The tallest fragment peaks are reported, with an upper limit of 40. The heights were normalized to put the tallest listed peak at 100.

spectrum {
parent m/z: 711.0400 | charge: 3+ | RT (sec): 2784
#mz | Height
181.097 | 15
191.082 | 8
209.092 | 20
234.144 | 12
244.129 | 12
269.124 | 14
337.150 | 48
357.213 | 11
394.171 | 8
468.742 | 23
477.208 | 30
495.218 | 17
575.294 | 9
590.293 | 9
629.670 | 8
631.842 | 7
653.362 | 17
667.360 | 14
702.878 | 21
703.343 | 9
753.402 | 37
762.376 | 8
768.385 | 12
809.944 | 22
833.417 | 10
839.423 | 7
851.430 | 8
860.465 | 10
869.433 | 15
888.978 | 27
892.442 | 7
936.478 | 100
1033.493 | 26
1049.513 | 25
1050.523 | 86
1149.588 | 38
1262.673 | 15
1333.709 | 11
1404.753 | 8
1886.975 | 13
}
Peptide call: EPQGTLTAALVNPADKYQSK
Posterior probability: 0.99
Molecular formula: C93H151N25O32
Matched intensity: 83%
Bond coverage: 14 of 19
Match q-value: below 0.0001
Protein match: NADH:ubiquinone oxidoreductase 30kDa subunit domain-containing protein (SMACR_00656, A0A8S8ZT10)
Precursor neutral mass: 2130.098 Da
Fragment ions:
234.144 y2
653.362 y5
768.385 y6
839.423 y7
936.478 y8
468.742 y8^2
1050.523 y9
1149.588 y10
575.294 y10^2
1262.673 y11
631.842 y11^2
1333.709 y12
667.360 y12^2
1404.753 y13
702.878 y13^2
753.402 y14^2
809.944 y15^2
860.465 y16^2
888.978 y17^2
869.433 b9
1033.493 y9-NH3
1886.975 y18-H2O
209.092 b2-H2O
337.150 b3-H2O
394.171 b4-H2O
495.218 b5-H2O
851.430 b9-H2O
244.129 internal DK
357.213 internal LTAA
703.343 internal PADKYQ

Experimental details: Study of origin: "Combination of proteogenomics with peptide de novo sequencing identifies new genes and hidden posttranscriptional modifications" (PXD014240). Sample source (organism): Sordaria macrospora. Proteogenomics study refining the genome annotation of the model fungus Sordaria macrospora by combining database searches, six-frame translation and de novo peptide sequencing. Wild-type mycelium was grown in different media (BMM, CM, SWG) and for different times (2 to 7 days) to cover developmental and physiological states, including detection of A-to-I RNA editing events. Sample conditions: strain: R19027 (wild type); genotype: wild type; genome: PRJNA391581; material: mycelium; time: 7 days; medium: BMM liquid medium; method: trypsin digestion, pH 8. Protease used: trypsin.